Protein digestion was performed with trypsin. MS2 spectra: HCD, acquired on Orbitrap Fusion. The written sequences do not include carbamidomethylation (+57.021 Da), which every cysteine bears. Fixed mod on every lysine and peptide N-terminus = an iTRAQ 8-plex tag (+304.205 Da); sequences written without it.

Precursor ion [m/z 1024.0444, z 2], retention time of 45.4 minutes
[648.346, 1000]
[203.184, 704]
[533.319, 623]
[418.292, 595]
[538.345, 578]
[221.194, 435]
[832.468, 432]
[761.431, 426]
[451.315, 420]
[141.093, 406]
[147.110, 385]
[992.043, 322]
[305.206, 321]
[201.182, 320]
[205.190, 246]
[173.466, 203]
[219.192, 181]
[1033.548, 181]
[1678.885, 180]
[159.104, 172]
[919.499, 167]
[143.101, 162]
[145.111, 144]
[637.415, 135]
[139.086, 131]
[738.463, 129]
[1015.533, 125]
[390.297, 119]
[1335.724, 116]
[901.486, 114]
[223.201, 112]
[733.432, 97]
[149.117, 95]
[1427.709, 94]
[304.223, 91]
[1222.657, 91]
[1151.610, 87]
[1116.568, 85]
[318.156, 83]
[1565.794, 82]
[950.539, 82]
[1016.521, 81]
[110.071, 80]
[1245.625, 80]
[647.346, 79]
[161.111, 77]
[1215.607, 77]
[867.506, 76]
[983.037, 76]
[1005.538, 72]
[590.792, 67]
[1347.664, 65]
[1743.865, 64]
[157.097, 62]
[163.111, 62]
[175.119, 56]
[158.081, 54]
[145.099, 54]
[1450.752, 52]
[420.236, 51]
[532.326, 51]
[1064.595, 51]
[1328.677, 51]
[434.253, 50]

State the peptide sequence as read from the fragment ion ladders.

With a charge of 2+, the precursor at m/z 1024.0444 amounts to 2046.074 Da as a neutral molecule.

y series, read from the C-terminus, starting from water plus a proton (19.018):
y1 451.315: +432.297 = K(+304.21)
y2 538.345: +87.030 = S
y3 637.415: +99.070 = V
y4 738.463: +101.048 = T
y5 867.506: +129.043 = E
y? 1215.607: +348.101 = a gap (residues unknown)
Beyond the last y ion, up to the whole peptide (MH+): 831.47 = a gap (residues unknown)

Reading the b ions from the N-terminus, with a proton (1.007) as the start:
b1 418.292: +417.285 = L/I with the terminal +304.21
b2 533.319: +115.027 = D
b3 648.346: +115.027 = D
b4 761.431: +113.085 = L/I
b5 832.468: +71.037 = A
b6 919.499: +87.031 = S
b7 1033.548: +114.049 = N

From b 1033.548, y 867.506 and the neutral mass: 147.03 = M(+15.99)

The matched peptide is IDDLASNM[Oxidation]ETVSK, calculated mass 2046.076 Da. The steps do not tell L from I, so the letters chosen there are not shown by the ladders.

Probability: 0.99
Matched peaks: 648.35 b3 | 533.32 b2 | 418.29 b1 | 538.35 y2 | 832.47 b5 | 761.43 b4 | 451.32 y1 | 992.04 p-CH4SO(2+) | 1033.55 b7 | 919.50 b6 | 637.42 y3 | 738.46 y4 | 1015.53 p-NH3(2+) | 390.30 a1 | 901.49 b6-H2O | 733.43 a4 | 1222.66 y9-CH4SO | 1151.61 y8-CH4SO | 1565.79 y12-CH4SO | 950.54 y6-CH4SO | 1016.52 b7-NH3 | 1245.63 b9-CH4SO | 1215.61 y8 | 867.51 y5 | 1450.75 y11-CH4SO